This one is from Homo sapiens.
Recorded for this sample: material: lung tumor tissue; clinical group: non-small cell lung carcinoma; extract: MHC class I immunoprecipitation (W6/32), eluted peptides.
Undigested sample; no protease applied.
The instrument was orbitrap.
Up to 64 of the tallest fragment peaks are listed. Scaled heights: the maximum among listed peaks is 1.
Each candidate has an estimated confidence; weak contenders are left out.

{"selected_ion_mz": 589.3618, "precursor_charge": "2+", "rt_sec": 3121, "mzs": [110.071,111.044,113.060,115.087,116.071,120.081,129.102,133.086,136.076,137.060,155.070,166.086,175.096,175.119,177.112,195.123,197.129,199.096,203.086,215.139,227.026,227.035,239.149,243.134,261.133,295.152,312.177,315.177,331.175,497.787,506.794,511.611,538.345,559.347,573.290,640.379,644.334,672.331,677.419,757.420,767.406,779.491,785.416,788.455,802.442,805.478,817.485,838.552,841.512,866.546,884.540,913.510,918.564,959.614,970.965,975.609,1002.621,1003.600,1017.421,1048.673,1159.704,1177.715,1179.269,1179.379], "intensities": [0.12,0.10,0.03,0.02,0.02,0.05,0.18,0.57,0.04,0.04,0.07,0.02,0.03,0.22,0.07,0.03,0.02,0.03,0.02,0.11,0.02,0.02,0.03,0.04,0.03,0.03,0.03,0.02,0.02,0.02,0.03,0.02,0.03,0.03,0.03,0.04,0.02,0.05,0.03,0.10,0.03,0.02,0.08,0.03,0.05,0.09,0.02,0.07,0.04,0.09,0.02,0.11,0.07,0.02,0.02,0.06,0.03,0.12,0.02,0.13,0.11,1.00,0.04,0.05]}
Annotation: 175.119 y1; 312.177 y2; 538.345 y4; 1048.673 y8; 243.134 b2; 640.379 b5; 866.546 b7; 1003.600 b8; 295.152 y2-NH3; 677.419 y5-NH3; 805.478 y6-NH3; 918.564 y7-NH3; 215.139 a2; 838.552 a7; 975.609 a8; 1177.715 prec; 110.071 imm H
Shortlist:
1. ELLQRLLHR (firm)
Modified residues: none; Molecular formula: C52H92N18O13; Theoretical neutral mass: 1176.7091 Da; Precursor error: -0.1 ppm; Cleavages seen: 5 of 8; From protein: Signal transducer and activator of transcription 2 (STAT2, P52630); Position in protein: 306-314; Protein's organism: Homo sapiens; Neutral mass: 1176.709 Da